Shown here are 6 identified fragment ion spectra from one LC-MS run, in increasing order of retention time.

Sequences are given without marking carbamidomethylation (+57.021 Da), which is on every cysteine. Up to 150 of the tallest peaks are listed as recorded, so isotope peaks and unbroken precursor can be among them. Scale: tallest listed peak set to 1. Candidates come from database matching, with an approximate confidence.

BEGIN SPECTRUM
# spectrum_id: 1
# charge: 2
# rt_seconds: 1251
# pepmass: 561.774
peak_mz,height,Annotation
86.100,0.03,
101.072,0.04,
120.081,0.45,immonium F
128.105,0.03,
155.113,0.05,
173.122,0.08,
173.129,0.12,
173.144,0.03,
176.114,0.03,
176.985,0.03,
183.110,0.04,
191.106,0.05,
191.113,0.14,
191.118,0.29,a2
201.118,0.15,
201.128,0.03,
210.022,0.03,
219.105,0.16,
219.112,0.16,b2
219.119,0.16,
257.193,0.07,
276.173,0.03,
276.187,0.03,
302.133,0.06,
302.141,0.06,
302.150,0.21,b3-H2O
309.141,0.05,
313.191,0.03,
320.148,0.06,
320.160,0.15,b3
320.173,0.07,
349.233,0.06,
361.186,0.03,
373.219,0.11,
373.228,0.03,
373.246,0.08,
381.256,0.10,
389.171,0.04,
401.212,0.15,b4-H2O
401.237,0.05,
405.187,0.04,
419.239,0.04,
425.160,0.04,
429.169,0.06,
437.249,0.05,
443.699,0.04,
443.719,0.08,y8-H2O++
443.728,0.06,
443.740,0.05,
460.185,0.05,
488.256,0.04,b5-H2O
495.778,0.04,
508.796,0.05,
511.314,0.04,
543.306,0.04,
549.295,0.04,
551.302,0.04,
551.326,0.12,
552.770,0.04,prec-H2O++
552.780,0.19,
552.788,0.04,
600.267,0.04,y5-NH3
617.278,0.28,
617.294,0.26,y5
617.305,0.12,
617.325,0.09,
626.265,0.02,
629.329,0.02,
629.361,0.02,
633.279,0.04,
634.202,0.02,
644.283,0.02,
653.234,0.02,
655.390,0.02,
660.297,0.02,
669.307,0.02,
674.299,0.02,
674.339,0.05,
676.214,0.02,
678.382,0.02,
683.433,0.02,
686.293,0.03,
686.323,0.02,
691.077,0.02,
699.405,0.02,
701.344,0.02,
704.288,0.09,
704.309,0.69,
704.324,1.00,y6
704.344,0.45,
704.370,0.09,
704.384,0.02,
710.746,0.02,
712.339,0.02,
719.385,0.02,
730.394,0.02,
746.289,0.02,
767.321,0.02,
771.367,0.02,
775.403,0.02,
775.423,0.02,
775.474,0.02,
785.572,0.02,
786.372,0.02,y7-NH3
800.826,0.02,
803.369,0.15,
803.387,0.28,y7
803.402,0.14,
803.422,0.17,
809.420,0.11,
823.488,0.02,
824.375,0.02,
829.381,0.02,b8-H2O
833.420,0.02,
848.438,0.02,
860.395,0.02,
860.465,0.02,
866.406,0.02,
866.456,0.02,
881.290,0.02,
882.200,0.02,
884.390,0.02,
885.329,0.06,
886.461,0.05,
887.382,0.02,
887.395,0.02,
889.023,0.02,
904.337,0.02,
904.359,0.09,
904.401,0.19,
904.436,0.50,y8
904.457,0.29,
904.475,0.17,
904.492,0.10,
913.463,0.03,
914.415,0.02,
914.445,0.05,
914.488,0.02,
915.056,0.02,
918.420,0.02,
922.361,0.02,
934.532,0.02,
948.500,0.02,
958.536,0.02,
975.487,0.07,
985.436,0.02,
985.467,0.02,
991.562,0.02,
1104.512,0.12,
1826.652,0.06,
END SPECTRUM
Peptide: AFTVSPDETR
P(correct): 0.90
Mods: none
Source protein: S9 family peptidase (D3105_30805, A0A423UR68)

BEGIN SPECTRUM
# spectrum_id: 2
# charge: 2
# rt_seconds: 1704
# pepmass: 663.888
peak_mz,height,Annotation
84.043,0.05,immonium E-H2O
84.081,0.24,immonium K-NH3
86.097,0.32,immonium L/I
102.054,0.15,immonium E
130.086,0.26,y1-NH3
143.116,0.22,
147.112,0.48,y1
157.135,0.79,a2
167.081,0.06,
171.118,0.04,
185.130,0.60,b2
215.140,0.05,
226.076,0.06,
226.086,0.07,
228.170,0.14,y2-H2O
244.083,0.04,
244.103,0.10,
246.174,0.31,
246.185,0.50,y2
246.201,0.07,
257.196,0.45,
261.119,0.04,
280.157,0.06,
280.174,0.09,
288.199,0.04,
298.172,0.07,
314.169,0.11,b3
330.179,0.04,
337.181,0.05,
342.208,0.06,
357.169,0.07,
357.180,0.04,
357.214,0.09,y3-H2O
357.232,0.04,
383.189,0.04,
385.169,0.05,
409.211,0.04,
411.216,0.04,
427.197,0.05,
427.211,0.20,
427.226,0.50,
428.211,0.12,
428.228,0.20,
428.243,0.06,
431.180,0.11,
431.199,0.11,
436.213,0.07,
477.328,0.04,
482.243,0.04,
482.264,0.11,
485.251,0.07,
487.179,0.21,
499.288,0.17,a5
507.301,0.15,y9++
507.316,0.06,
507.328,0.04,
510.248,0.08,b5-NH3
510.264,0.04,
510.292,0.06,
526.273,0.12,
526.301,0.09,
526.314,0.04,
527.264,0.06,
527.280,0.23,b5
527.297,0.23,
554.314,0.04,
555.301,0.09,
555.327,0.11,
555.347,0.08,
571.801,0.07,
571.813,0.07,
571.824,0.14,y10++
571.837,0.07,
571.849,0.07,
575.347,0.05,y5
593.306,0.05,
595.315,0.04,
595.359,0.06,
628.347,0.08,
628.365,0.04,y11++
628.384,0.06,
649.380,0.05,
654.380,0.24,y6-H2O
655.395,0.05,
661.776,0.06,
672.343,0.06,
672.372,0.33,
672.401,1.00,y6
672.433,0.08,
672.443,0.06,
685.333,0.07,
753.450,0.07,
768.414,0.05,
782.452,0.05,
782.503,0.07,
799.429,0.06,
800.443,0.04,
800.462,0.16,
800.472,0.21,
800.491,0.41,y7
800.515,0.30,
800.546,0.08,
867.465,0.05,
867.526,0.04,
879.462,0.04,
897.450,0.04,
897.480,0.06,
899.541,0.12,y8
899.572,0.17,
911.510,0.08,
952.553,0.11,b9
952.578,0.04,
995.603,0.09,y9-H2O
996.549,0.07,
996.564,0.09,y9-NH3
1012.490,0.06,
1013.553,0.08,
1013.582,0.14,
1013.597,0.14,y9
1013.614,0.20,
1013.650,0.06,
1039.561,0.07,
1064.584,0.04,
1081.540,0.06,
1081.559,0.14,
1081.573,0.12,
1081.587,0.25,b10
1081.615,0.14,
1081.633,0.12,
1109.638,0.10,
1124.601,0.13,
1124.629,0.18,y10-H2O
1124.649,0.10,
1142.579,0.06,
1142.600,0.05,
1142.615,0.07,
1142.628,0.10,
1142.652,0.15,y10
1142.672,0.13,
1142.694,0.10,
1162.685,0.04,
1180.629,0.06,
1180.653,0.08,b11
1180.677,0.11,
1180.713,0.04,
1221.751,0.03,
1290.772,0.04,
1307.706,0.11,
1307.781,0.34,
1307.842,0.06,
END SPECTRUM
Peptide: ALENVKPSLEVK
P(correct): 0.99
Mods: none
Source protein: Small ribosomal subunit protein uS7 (rpsG, A0A423V2N0)

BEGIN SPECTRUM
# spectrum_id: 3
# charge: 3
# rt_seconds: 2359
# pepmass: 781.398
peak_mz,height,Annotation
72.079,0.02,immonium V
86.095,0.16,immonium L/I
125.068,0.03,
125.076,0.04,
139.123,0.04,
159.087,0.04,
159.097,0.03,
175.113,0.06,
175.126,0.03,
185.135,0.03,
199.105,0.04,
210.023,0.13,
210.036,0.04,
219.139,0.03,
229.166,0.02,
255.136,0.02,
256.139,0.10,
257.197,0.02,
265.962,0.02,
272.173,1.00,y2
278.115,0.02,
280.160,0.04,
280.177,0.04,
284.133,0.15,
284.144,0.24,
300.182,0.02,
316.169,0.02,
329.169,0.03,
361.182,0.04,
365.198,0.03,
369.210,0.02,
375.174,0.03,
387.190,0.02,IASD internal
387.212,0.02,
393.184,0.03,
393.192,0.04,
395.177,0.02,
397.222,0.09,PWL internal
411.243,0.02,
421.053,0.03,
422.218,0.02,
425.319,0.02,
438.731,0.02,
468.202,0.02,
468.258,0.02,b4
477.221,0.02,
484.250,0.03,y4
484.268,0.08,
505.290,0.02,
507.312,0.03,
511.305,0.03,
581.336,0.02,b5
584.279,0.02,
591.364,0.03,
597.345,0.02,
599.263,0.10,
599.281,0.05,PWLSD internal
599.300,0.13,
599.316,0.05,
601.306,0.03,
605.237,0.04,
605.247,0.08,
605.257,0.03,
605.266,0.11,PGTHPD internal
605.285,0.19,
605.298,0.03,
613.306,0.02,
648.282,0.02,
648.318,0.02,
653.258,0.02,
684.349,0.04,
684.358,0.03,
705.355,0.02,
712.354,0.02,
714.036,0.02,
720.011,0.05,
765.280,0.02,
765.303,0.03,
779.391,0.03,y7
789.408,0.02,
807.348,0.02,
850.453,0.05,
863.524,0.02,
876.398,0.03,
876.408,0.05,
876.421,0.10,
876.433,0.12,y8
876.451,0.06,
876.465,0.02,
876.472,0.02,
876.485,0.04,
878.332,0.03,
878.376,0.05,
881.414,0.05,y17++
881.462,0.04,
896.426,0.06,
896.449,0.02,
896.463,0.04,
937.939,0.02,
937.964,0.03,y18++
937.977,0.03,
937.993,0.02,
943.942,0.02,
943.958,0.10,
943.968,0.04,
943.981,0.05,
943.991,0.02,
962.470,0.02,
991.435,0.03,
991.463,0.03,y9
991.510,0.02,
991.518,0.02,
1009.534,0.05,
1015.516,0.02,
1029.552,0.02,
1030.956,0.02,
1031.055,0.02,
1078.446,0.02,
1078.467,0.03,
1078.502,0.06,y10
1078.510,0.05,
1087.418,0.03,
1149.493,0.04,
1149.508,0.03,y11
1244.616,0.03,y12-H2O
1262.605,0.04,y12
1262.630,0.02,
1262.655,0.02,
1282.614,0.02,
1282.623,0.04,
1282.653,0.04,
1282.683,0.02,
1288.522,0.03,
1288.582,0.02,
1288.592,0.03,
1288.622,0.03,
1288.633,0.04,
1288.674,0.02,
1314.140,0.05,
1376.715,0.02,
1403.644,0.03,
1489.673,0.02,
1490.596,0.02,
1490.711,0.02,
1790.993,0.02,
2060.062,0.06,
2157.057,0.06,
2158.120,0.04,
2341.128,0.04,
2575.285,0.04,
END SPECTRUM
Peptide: LAPWLSDPTVIASDPGTHPDPR
P(correct): 0.90
Mods: none
Source protein: Phosphoserine aminotransferase (serC, A0ABM9GQJ6)

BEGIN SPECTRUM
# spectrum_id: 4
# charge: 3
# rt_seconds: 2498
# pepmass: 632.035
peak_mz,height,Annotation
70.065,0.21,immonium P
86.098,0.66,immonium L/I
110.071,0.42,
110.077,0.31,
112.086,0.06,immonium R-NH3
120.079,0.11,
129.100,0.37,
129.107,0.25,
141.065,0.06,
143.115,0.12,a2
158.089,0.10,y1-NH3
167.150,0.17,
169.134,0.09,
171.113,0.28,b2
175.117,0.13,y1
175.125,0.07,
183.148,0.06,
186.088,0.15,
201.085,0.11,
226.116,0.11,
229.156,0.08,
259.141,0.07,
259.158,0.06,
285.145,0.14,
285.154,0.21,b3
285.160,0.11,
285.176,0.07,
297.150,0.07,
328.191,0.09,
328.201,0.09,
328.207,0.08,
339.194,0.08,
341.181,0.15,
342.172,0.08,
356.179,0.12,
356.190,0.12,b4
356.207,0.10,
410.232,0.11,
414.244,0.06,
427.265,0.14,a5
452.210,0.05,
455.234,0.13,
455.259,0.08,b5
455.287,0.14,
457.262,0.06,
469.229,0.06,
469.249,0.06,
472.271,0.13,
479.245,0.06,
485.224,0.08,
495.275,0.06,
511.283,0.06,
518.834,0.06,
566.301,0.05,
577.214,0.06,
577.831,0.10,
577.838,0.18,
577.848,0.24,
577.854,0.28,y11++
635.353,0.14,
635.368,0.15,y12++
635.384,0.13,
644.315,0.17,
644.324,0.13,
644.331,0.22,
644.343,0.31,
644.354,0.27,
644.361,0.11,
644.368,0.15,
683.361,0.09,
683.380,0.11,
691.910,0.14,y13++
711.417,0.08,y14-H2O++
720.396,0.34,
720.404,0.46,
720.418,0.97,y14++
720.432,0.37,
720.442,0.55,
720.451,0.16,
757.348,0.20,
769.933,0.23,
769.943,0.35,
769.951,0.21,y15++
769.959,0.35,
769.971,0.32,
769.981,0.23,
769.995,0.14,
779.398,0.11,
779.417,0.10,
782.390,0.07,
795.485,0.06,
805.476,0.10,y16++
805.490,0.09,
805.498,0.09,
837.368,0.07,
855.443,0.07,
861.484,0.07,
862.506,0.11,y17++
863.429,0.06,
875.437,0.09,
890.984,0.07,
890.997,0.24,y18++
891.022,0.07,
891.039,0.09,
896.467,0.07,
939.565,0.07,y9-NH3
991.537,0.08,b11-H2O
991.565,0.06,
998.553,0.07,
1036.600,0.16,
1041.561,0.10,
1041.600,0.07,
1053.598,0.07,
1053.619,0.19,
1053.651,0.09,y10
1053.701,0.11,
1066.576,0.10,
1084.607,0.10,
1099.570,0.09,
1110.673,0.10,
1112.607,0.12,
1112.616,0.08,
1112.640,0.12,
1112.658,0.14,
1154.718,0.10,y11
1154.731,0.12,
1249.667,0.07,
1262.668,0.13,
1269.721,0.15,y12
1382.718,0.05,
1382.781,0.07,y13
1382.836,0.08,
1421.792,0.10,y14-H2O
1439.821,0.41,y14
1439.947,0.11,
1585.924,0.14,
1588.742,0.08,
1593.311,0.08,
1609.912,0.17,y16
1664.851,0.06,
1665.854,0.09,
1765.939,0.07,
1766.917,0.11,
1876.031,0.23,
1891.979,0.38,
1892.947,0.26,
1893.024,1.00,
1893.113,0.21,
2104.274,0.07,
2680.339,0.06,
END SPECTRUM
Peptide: IGNAVGLDTPASAVALLRR
P(correct): 0.99
Mods: none

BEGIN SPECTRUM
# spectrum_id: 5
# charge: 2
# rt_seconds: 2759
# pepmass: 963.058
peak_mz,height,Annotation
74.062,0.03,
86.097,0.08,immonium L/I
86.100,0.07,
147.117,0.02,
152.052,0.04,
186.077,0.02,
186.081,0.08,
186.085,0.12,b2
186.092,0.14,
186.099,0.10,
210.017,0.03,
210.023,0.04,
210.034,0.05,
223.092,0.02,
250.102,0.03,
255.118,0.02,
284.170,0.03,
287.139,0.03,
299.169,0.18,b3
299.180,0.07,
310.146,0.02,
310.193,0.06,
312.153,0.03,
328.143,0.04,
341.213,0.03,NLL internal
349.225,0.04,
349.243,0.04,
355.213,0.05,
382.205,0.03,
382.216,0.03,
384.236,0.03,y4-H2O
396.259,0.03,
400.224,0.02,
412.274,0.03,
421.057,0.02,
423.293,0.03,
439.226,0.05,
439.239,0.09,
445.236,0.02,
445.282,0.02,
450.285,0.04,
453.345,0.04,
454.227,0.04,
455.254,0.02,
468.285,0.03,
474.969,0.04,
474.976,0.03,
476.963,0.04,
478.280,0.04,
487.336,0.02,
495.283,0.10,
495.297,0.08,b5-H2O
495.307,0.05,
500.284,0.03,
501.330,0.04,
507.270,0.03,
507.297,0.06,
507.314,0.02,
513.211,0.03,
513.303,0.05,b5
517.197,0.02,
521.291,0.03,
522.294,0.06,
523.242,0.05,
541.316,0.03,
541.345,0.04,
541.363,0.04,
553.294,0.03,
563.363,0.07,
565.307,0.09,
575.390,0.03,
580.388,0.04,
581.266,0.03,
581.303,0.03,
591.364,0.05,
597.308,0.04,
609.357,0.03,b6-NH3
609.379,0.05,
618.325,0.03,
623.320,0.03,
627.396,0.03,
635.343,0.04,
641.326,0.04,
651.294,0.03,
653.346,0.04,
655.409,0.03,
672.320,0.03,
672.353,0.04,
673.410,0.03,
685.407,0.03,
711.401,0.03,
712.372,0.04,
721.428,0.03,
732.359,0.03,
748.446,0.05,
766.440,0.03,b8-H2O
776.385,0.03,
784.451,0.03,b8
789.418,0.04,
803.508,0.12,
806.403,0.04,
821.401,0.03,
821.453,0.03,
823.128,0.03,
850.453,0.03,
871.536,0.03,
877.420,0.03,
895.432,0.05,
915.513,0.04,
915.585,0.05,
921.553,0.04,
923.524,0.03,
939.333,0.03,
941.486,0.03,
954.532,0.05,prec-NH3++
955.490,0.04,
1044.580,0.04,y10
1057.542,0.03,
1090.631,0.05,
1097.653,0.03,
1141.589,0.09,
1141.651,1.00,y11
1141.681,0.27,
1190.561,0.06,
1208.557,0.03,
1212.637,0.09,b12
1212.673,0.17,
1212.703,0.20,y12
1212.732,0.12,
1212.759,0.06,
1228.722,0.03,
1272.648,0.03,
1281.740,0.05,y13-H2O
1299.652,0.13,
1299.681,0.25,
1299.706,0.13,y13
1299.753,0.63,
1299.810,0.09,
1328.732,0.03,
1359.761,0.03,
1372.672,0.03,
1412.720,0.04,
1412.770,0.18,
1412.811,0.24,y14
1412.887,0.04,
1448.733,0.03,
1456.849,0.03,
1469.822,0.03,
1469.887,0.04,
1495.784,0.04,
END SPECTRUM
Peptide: ANLLTLSAPETTVLVGGLR
P(correct): 0.90
Mods: none
Source protein: Catalase-peroxidase (katG, A0ABM9H6E3)

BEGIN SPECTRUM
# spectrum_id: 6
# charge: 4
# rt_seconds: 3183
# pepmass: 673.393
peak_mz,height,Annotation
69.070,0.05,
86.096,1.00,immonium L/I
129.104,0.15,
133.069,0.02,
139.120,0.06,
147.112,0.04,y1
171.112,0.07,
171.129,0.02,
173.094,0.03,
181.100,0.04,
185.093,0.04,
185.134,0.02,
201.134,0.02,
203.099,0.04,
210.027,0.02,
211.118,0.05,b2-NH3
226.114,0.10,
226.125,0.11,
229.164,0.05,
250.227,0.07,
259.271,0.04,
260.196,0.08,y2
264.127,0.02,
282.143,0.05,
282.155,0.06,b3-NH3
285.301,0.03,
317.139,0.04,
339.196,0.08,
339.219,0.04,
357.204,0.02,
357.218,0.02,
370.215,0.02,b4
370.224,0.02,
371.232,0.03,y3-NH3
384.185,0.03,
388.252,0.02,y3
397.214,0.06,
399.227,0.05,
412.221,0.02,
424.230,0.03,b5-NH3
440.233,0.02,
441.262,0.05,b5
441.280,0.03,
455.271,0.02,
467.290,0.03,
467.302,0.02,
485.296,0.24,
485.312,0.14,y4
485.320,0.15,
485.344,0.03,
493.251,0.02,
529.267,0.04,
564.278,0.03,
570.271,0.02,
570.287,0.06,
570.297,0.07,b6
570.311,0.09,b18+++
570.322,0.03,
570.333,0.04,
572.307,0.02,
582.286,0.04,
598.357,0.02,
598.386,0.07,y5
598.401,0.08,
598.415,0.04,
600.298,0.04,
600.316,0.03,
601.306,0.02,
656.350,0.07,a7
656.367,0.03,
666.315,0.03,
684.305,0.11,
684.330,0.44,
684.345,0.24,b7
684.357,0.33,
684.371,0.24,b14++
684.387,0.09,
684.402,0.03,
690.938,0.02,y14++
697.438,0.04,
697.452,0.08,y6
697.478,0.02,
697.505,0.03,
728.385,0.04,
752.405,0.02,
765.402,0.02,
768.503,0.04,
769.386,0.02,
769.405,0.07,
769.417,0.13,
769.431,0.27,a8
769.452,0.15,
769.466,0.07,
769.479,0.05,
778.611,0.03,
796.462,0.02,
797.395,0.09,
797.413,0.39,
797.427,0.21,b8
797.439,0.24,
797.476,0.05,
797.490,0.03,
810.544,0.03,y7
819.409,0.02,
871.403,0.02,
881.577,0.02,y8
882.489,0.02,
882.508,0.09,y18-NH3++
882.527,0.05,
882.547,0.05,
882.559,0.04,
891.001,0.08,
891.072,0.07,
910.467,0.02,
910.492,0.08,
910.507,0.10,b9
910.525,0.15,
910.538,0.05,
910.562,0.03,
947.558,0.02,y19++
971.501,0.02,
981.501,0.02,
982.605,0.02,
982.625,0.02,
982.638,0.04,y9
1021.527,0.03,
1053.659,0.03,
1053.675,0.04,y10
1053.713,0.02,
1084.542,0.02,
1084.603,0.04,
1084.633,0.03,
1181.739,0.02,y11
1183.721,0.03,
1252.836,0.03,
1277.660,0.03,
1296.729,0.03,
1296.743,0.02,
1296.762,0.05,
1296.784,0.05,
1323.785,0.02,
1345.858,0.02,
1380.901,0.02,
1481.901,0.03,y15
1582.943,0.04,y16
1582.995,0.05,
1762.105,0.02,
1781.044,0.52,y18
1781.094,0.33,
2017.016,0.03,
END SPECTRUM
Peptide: ARAAAENIIPTTTGAAKATALVLPQLK
P(correct): 0.99
Mods: none

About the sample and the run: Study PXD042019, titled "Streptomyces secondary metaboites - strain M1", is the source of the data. organism=Streptomyces globisporus. Sample details: strain: M1 (rhizosphere isolate); material: mycelium (intracellular proteins); time: 3 days; extract: tryptic/Lys-C peptides of TCA-precipitated protein. Enzyme used for proteolysis: trypsin. These spectra were measured on TripleTOF 5600.